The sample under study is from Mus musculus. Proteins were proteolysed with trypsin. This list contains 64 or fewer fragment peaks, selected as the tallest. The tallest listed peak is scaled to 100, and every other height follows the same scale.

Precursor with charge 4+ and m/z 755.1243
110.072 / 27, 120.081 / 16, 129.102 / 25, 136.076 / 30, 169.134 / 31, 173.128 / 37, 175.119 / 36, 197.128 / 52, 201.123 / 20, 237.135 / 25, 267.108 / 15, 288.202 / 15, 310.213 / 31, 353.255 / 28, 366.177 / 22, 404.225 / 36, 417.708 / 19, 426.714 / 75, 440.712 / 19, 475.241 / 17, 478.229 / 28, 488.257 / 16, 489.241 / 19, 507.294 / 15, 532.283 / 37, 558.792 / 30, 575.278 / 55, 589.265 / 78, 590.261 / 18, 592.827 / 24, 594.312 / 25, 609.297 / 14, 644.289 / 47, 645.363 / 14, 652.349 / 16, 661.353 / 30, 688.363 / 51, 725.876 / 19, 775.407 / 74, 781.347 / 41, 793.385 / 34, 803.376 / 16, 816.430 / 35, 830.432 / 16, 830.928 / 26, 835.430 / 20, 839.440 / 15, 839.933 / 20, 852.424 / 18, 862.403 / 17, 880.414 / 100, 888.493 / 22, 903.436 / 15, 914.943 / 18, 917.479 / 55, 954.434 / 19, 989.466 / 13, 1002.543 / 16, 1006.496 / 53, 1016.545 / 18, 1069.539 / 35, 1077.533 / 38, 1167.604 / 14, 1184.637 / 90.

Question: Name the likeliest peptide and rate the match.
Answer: VHKEDDGVPVIC[+47.9847]QVEHPAVTGNLQTQR (confidence 0.90)

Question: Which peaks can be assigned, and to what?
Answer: 110.07 = imm. H | 169.13 = internal VP-CO | 173.13 = internal VT-CO | 175.12 = y1 | 197.13 = internal VP | 201.12 = internal VT | 237.14 = b2 | 267.11 = internal EH | 310.21 = internal PVI | 366.18 = internal VEH | 404.23 = y3 | 440.71 = b8++ | 489.24 = b9++ | 532.28 = y4 | 589.27 = internal PVIC[+47.9847]Q | 592.83 = y11++ | 609.30 = b5 | 645.36 = y5 | 652.35 = y12-H2O++ | 661.35 = y12++ | 725.88 = y13++ | 775.41 = y14++ | 781.35 = b7 | 816.43 = y7 | 830.43 = y15-H2O++ | 830.93 = y15-NH3++ | 839.44 = y15++ | 852.42 = a8 | 862.40 = b8-H2O | 880.41 = b8 | 914.94 = y16++ | 917.48 = y8 | 1006.50 = parent+++ | 1016.55 = y9 | 1069.54 = y19++ | 1167.60 = y11-NH3 | 1184.64 = y11

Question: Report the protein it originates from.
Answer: Cell adhesion molecule 1 (Cadm1, Q8R5M8), residues 212 to 238.